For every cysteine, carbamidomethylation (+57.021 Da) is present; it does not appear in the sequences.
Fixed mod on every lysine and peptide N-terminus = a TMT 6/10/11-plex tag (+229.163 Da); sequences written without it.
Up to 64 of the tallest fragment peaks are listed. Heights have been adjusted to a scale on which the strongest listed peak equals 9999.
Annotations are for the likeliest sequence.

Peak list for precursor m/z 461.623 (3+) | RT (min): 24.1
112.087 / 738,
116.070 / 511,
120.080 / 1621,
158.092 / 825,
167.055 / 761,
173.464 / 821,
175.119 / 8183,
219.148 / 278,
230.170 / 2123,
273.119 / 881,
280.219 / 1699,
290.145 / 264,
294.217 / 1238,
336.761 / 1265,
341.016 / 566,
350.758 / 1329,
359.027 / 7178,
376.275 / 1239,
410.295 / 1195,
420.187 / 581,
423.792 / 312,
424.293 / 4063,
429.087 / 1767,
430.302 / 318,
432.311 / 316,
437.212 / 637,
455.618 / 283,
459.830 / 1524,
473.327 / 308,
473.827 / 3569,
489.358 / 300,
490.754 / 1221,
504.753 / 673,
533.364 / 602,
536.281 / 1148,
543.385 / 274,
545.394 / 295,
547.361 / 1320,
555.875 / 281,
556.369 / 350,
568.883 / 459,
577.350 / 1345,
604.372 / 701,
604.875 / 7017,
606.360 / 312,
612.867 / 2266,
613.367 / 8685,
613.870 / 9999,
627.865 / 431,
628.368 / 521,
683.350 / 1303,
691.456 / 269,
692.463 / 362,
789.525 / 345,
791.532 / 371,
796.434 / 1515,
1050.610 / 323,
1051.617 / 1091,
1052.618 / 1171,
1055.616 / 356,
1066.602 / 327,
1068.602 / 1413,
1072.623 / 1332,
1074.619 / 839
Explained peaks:
175.119 → y1 +R
290.145 → y2 +D
437.212 → y3 +F
536.281 → y4 +V
683.350 → y5 +F
796.434 → y6 +L
294.217 → b1^2 +K
350.758 → b2^2 +L
424.293 → b3^2 +F
473.827 → b4^2 +V
547.361 → b5^2 +F
604.875 → b6^2 +D
158.092 → y1-17
273.119 → y2-17
420.187 → y3-17
455.618 → precursor-18^3
112.087 → imm. R-17
120.080 → imm. F
230.170 → whole tag
Leading candidate: KLFVFDR 99%
Explained intensity: 40%; From protein: Putative kinesin family protein (CTHT_0004430, G0RZW3); Observed mass: 1381.847 Da; Residues whose order the peaks leave open: none

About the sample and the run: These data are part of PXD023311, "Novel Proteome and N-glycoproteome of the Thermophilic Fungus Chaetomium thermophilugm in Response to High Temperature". Sample source (organism): Thermochaetoides thermophila. Conditions of this sample: strain: CGMCC 3.17990; material: mycelium; medium: CCM medium; time: 3 days growth; temperature: 30, 50 and 55 °C mixed in one TMT set; fraction: 14. Proteolysis: trypsin. Setup: Q Exactive Plus, HCD.